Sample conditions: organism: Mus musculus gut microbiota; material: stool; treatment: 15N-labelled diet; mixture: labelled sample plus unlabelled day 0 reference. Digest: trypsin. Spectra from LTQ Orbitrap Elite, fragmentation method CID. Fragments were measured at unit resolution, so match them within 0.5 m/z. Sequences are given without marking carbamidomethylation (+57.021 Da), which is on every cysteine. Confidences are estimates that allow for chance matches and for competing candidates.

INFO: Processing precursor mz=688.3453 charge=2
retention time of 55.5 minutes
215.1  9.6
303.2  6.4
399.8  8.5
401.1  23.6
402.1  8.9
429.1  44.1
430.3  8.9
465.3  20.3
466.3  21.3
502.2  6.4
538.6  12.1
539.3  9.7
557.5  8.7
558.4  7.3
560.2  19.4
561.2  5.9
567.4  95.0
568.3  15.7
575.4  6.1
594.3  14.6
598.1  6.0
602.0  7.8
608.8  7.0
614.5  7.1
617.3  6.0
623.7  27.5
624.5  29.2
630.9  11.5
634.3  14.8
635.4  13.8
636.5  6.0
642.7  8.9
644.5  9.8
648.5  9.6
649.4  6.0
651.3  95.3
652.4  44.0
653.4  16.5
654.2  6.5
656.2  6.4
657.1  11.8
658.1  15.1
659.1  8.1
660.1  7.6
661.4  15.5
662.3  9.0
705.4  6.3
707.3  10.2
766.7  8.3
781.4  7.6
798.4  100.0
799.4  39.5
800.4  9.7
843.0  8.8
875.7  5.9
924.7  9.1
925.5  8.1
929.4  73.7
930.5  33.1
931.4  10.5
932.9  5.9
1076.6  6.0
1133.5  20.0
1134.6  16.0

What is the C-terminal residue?
The residue is arginine (R).

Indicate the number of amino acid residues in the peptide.
11 residues long.

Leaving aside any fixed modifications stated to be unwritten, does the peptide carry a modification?
Negative.

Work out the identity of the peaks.
215.1: a2, 303.2: y2, 399.8: y6++, 429.1: b4-H2O, 430.3: b4-H2O iso1, 465.3: y7++, 466.3: y3, 560.2: b5-H2O, 567.4: y9++, 594.3: y4, 634.3: y5-NH3, 651.3: y5, 652.4: y5 iso1, 707.3: b6-H2O, 781.4: y6-NH3, 798.4: y6, 799.4: y6 iso1, 929.4: y7, 930.5: y7 iso1, 1076.6: y8, 1133.5: y9, 1134.6: y9 iso1

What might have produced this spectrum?
EIGFMFGQYKR
P(correct): 0.99

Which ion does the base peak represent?
m/z 798.4 represents y6, namely the last 6 residues (FGQYKR), charge 1+.